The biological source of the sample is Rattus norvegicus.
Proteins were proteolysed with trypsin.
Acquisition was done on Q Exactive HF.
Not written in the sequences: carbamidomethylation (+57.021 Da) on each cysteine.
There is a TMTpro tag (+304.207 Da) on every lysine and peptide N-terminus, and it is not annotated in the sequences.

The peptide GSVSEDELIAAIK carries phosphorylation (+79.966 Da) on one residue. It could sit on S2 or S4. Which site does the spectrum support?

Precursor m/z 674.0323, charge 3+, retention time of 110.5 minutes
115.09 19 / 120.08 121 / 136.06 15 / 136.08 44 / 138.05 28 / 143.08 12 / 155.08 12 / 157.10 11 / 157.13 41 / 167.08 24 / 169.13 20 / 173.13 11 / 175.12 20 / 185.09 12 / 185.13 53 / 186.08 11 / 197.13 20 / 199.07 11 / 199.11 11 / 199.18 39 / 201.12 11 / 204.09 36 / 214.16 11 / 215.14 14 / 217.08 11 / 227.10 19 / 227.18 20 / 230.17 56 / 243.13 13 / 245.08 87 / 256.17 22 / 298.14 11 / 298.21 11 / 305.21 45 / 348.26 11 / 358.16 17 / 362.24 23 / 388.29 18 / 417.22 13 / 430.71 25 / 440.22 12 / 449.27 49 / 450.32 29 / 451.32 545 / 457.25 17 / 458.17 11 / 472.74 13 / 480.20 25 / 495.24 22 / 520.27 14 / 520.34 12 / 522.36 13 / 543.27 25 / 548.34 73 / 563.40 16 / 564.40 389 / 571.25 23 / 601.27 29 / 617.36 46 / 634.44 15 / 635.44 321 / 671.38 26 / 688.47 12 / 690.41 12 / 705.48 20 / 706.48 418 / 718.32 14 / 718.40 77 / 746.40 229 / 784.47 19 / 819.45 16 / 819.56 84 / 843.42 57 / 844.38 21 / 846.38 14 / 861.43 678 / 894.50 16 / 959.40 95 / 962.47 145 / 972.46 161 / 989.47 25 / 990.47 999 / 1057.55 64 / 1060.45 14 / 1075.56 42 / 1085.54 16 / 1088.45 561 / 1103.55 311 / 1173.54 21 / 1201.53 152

A fit to b2 at 449.27 and b3 at 548.34 is obtained with S4 and not with S2. Site = S4; peptide = GSVS(ph)EDELIAAIK.

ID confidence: firm
What each peak is:
| m/z | ion |
|---|---|
| 990.47 | b7-H3PO4 |
| 861.43 | b6-H3PO4 |
| 1088.45 | b7 |
| 451.32 | y1 |
| 706.48 | y4 |
| 564.40 | y2 |
| 635.44 | y3 |
| 1103.55 | b8-H3PO4 |
| 746.40 | b5-H3PO4 |
| 1201.53 | b8 |
| 959.40 | b6 |
| 245.08 | internal ED |
| 819.56 | y5 |
| 548.34 | b3 |
| 185.13 | internal IA |
| 449.27 | b2 |
| 617.36 | b4-H3PO4 |
| 305.21 | cleaved tag |
| 157.13 | internal IA-CO |
| 199.18 | internal LI-CO |
| 362.24 | b1 |
| 256.17 | internal IAA |
| 844.38 | b5 |
| 1173.54 | a8 |
| 227.18 | internal LI |
| 115.09 | internal AA-CO |
| 358.16 | internal DEL |
| 215.14 | internal EL-CO |
| 1060.45 | a7 |
| 243.13 | internal EL |
| 520.34 | a3 |
| 688.47 | y4-H2O |
| 143.08 | internal AA |
| 298.21 | internal LIA |
| 217.08 | internal ED-CO |